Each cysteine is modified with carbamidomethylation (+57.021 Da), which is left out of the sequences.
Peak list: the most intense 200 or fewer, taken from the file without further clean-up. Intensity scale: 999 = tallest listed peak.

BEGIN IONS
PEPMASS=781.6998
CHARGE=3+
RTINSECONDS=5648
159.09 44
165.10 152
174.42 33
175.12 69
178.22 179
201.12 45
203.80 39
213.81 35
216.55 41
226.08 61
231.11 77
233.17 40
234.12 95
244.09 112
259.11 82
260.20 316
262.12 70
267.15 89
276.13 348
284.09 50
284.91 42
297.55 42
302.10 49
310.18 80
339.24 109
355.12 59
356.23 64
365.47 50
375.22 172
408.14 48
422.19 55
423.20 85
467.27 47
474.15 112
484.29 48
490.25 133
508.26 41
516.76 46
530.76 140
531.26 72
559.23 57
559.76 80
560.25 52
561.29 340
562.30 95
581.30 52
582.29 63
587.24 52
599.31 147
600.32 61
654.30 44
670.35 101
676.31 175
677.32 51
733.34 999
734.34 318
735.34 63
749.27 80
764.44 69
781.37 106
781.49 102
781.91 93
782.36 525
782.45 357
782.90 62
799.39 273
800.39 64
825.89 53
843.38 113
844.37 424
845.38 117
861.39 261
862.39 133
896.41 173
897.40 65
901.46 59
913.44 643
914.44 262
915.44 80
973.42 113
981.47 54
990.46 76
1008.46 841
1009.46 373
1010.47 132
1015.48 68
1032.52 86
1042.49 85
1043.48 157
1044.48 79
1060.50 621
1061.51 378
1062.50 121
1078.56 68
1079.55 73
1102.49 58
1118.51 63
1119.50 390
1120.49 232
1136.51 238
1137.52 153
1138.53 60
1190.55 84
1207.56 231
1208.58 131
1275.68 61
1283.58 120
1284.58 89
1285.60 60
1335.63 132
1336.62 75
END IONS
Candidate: KNLQDAENFFQFQGDADDLK
Chance of being right: 0.99
Modifications: none
Chemical formula: C103H151N27O36
Monoisotopic mass: 2342.0815 Da
Error: -1.7 ppm
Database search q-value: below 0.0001
Source protein: Spectrin beta chain, erythrocytic (SPTB, P11277)
Protein positions: 737-756
Taxon: Homo sapiens
Precursor neutral mass: 2342.078 Da
Order taken from the database: K1-L3, L19-K20
Fragment matches: 733.34 [y(7)], 1008.46 [y(9)], 913.44 [b(8)], 1060.50 [b(9)], 844.37 [y(8)-NH3], 1119.50 [y(10)-NH3], 1061.51 [b(9) iso1], 1009.46 [y(9) iso1], 276.13 [internal-FQ], 561.29 [y(5)], 734.34 [y(7) iso1], 260.20 [y(2)], 799.39 [b(7)], 914.44 [b(8) iso1], 861.39 [y(8)], 1136.51 [y(10)], 1120.49 [y(10)-NH3 iso1], 1207.56 [b(10)], 676.31 [y(6)], 896.41 [b(8)-NH3], 375.22 [y(3)], 1043.48 [b(9)-NH3], 1137.52 [y(10) iso1], 599.31 [b(5)], 530.76 [b(9)^2], 490.25 [y(4)], 862.39 [y(8) iso1], 1010.47 [y(9) iso2], 1335.63 [b(11)], 1283.58 [y(11)], 845.38 [y(8)-NH3 iso1], 843.38 [y(8)-H2O], 244.09 [internal-QD], 670.35 [b(6)], 234.12 [internal-NF-CO], 1284.58 [y(11) iso1], 1042.49 [b(9)-H2O], 423.20 [internal-FFQ], 1190.55 [b(10)-NH3], 559.76 [y(10)-H2O^2], 915.44 [b(8) iso2], 1044.48 [b(9)-NH3 iso1], 990.46 [y(9)-H2O], 1336.62 [b(11) iso1], 531.26 [b(9)^2 iso1], 262.12 [internal-NF], 800.39 [b(7) iso1], 356.23 [b(3)], 735.34 [y(7) iso2], 582.29 [b(5)-NH3], 1118.51 [y(10)-H2O], 600.32 [b(5) iso1], 1285.60 [y(11) iso2], 1138.53 [y(10) iso2], 422.19 [y(8)-H2O^2], 581.30 [b(5)-H2O], 560.25 [y(10)-NH3^2], 677.32 [y(6) iso1], 302.10 [internal-DAD], 484.29 [b(4)], 467.27 [b(4)-NH3]

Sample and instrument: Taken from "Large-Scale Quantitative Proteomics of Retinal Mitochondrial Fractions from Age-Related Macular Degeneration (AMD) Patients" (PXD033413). The sample material stems from Homo sapiens. Sample conditions: material: retinal pigment epithelium, organelle-enriched fraction; clinical group: early AMD (Minnesota Grading System stage 2). Enzyme: trypsin. Note that the instrument was Orbitrap Fusion Lumos.